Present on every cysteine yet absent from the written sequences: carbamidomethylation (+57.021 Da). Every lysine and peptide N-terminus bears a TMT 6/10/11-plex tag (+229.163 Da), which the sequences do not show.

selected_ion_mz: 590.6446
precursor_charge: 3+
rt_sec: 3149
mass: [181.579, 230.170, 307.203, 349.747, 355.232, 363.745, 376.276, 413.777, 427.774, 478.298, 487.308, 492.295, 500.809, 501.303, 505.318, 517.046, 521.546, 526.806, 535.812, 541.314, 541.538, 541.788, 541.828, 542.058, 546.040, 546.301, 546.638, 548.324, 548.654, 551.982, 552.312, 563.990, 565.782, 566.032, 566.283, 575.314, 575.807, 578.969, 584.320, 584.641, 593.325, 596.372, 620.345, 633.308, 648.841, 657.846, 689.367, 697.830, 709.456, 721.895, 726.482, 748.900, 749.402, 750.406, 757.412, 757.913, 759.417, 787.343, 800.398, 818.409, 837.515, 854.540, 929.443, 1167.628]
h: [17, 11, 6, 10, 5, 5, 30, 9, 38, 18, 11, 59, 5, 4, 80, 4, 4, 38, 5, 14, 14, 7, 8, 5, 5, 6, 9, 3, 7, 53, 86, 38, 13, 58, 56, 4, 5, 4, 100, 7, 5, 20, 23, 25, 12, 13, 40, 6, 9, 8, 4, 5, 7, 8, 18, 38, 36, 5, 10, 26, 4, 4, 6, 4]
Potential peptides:
* RLNLQES(ph)DEK, near certain
Precursor error: -0.4 ppm; Bond coverage: 7 of 9; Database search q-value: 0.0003; Protein: AP2 domain transcription factor, putative (PF3D7_1107800, Q8IIS4); Location: 213-222; Residues the ladder does not order: R1-N3
Interpreted peaks:
376.276: y1 +K
505.318: y2 +E
620.345: y3 +D
787.343: y4 +S(ph)
307.203: b3(2+) +RLN
726.482: b4 +L
363.745: b4(2+)
854.540: b5 +Q
427.774: b5(2+)
492.295: b6(2+) +E
633.308: b8(2+) +S(ph)D
697.830: b9(2+) +E
487.308: y2-18
689.367: y4-98
818.409: y5-98
596.372: b3-17
709.456: b4-17
355.232: b4-17(2+)
837.515: b5-17
526.806: b7-98(2+)
1167.628: b8-98
584.320: b8-98(2+)
648.841: b9-98(2+)
584.641: parent-18(3+)
230.170: intact tag

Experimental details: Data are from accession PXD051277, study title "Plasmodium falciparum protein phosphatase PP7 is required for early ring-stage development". Biological source: Plasmodium falciparum 3D7. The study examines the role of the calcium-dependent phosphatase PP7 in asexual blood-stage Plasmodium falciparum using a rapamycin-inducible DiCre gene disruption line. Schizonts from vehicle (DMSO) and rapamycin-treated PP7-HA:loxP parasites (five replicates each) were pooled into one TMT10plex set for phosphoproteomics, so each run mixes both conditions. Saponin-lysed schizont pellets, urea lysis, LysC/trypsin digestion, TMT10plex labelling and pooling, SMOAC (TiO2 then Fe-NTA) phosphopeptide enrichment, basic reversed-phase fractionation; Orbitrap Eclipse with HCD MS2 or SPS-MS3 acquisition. Experimental condition: strain: 3D7 DiCre PP7-HA:loxP; material: schizonts (saponin-lysed parasite pellet); medium: RPMI 1640 with Albumax II in human erythrocytes; extract: SMOAC phosphopeptide enrichment, basic reversed-phase fractionation; tmt channels: vehicle (DMSO) vs rapamycin-induced PP7 disruption, 5 each; fraction: fraction 4. Enzymatic digestion was performed using trypsin. Mass spectrometer: Orbitrap Eclipse. Fragmentation method: CID.